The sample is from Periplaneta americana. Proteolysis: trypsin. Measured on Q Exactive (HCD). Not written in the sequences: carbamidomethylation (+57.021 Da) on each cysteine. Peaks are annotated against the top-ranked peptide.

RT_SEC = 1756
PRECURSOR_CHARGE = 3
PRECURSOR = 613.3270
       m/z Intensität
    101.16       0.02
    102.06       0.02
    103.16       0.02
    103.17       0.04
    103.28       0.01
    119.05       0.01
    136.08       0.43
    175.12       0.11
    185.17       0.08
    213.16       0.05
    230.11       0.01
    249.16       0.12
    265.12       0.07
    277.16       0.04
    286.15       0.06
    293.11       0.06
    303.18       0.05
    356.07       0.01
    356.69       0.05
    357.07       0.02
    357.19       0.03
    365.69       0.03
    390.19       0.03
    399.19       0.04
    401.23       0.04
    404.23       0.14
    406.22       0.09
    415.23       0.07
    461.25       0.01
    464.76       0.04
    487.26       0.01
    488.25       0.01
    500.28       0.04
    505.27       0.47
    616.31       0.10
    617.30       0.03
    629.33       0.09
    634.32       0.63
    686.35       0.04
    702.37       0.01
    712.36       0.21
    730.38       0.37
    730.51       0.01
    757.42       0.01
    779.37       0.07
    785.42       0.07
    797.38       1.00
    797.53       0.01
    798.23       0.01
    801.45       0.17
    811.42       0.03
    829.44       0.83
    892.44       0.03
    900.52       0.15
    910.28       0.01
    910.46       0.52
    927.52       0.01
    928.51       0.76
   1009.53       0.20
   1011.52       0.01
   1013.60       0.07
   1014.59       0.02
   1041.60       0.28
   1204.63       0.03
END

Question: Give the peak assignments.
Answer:
175.12: y1
303.18: y2
404.23: y3
505.27: y4
634.32: y5
797.38: y6
399.19: y6 2+
910.46: y7
1009.53: y8
500.28: b4
629.33: b5
730.38: b6
365.69: b6 2+
829.44: b7
415.23: b7 2+
928.51: b8
464.76: b8 2+
1041.60: b9
286.15: y2-NH3
487.26: y4-H2O
488.25: y4-NH3
616.31: y5-H2O
779.37: y6-H2O
390.19: y6-H2O 2+
712.36: b6-H2O
356.69: b6-H2O 2+
406.22: b7-H2O 2+
801.45: a7
900.52: a8
1013.60: a9
185.17: int(VL-CO)
213.16: int(VL)
230.11: int(TQ)
249.16: int(LY-CO)
265.12: int(YE-CO)
277.16: int(LY)
293.11: int(YE)
102.06: immonium E
136.08: immonium Y

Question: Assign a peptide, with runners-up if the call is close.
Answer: TRLEETVVLYETTQR (confident)